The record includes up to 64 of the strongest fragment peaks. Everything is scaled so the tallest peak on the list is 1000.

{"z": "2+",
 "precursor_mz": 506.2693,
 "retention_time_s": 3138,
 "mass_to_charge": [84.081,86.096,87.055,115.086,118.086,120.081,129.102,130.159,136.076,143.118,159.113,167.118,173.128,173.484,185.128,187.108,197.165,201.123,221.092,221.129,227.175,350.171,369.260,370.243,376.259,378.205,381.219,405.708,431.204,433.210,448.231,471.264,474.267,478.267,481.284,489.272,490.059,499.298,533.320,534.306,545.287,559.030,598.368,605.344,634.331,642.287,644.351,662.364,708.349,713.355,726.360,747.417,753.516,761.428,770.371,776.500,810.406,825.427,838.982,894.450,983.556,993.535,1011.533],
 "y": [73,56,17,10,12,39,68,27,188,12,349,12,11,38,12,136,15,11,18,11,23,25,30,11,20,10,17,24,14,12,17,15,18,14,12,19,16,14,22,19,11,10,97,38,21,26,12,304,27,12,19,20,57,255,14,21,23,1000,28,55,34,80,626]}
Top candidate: SVYGARLM(+15.99)V
Confidence: firm, 99%
Mods: oxidation on M8
Precursor mass error: +2.1 ppm
Share of listed intensity explained: 77%
Protein match: Dehydrogenase/reductase SDR family member 1 (DHRS1, Q96LJ7)
Protein positions: 131-139
Taxon: Homo sapiens
Precursor neutral mass: 1010.524 Da
Peak annotations:
m/z 86.096: imm(L/I)
m/z 118.086: y1
m/z 136.076: imm(Y)
m/z 159.113: a2
m/z 187.108: b2
m/z 201.123: y2-CH4SO
m/z 221.092: int. YG
m/z 350.171: b3
m/z 378.205: y3
m/z 448.231: int. YGAR
m/z 474.267: p-CH4SO^2
m/z 534.306: y4
m/z 598.368: y6-CH4SO
m/z 605.344: y5
m/z 634.331: b6
m/z 662.364: y6
m/z 747.417: b7
m/z 761.428: y7-CH4SO
m/z 825.427: y7
m/z 894.450: b8
m/z 1011.533: p

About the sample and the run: Source species: Homo sapiens. Recorded for this sample: run type: fraction series; strain: SK-N-MC expressing HLA-A*02:01; material: cells; health: Ewing sarcoma; treatment: untreated; extract: HLA class I peptides (bb7.2 immunoprecipitation); fraction: 2. No digest: the peptides were measured without adding a protease. The instrument used was Orbitrap Fusion.